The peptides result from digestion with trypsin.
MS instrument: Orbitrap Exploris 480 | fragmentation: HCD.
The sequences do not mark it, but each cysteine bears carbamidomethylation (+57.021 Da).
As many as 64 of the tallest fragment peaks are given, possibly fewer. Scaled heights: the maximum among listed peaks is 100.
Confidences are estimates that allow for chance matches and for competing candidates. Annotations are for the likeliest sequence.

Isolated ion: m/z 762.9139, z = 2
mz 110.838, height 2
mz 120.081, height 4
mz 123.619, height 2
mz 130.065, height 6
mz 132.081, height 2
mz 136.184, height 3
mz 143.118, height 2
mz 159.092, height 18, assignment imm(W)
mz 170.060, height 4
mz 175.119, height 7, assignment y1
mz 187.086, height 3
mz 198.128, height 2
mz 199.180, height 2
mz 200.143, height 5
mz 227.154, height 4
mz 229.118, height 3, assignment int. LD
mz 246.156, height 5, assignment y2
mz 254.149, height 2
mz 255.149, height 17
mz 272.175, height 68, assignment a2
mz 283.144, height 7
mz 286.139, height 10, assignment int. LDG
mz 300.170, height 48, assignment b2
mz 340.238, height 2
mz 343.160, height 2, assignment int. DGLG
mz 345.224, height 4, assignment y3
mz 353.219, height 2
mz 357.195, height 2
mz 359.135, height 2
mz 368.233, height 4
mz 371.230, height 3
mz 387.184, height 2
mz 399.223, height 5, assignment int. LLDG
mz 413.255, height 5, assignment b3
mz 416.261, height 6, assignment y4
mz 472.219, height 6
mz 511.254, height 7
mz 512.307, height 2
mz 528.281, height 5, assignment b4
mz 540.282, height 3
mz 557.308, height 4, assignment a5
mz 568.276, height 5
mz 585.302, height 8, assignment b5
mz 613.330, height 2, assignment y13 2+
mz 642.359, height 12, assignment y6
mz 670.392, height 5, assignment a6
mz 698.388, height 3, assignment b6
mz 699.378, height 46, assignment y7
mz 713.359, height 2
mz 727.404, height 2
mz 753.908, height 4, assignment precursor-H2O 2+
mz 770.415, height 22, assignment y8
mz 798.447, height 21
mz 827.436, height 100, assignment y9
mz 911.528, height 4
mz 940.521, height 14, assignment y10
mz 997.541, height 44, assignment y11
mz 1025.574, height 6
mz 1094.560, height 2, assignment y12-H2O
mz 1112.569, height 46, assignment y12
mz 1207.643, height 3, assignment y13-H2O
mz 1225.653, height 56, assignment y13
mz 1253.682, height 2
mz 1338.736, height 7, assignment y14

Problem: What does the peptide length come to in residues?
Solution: Number of residues: 15.

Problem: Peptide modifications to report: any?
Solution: No, there is none to report.

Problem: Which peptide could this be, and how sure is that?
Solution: {"WLLDGLGAGPEAVAR": "99%"}